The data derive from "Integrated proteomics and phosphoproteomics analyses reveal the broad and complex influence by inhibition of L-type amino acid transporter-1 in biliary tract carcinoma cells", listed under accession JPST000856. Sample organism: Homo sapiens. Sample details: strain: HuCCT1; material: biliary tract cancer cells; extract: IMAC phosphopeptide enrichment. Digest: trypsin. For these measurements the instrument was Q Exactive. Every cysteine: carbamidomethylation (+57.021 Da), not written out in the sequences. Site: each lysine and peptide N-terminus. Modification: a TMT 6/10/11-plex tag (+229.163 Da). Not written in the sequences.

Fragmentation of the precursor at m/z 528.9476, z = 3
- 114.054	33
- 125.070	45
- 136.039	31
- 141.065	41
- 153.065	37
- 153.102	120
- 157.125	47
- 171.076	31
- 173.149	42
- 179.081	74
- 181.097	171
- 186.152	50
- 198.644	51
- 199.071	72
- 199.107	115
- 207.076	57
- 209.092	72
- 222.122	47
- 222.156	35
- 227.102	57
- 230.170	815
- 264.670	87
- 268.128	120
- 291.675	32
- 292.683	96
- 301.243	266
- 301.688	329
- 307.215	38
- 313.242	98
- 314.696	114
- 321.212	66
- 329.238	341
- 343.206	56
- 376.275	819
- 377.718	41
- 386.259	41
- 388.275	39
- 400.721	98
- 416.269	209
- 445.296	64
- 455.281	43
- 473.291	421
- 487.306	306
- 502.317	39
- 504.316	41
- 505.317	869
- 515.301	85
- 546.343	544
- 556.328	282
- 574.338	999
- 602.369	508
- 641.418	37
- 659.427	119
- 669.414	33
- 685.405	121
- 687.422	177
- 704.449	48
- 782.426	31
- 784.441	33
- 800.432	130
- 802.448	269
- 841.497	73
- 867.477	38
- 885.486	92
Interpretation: VSGTLDT[Phospho]PEK, probability 0.99
Modifications: phosphorylation on T7
Formula: C60[13C]8H116N13[15N]2O25P
Calculated monoisotopic mass: 1583.8213 Da
Error: -0.2 ppm
Cleavages seen: 9 of 9
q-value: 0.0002
Measured neutral mass: 1583.821 Da
Stretches of unproven order: none
Fragment annotation:
- 114.054	33 none
- 125.070	45 none
- 136.039	31 none
- 141.065	41 none
- 153.065	37 none
- 153.102	120 none
- 157.125	47 none
- 171.076	31 none
- 173.149	42 none
- 179.081	74 none
- 181.097	171 none
- 186.152	50 none
- 198.644	51 none
- 199.071	72 none
- 199.107	115 internal-PE-CO
- 207.076	57 none
- 209.092	72 internal-PE-H2O
- 222.122	47 none
- 222.156	35 none
- 227.102	57 internal-PE
- 230.170	815 intact tag
- 264.670	87 none
- 268.128	120 none
- 291.675	32 none
- 292.683	96 y3-H2O++
- 301.243	266 a1
- 301.688	329 y3++
- 307.215	38 none
- 313.242	98 none
- 314.696	114 none
- 321.212	66 none
- 329.238	341 b1
- 343.206	56 y4-H3PO4++
- 376.275	819 y1
- 377.718	41 none
- 386.259	41 none
- 388.275	39 a2
- 400.721	98 y5-H3PO4++
- 416.269	209 b2
- 445.296	64 a3
- 455.281	43 b3-H2O
- 473.291	421 b3
- 487.306	306 y2-H2O
- 502.317	39 none
- 504.316	41 none
- 505.317	869 y2
- 515.301	85 none
- 546.343	544 a4
- 556.328	282 b4-H2O
- 574.338	999 b4
- 602.369	508 y3
- 641.418	37 none
- 659.427	119 a5
- 669.414	33 b5-H2O
- 685.405	121 y4-H3PO4
- 687.422	177 b5
- 704.449	48 none
- 782.426	31 none
- 784.441	33 b6-H2O
- 800.432	130 y5-H3PO4
- 802.448	269 b6
- 841.497	73 none
- 867.477	38 none
- 885.486	92 b7-H3PO4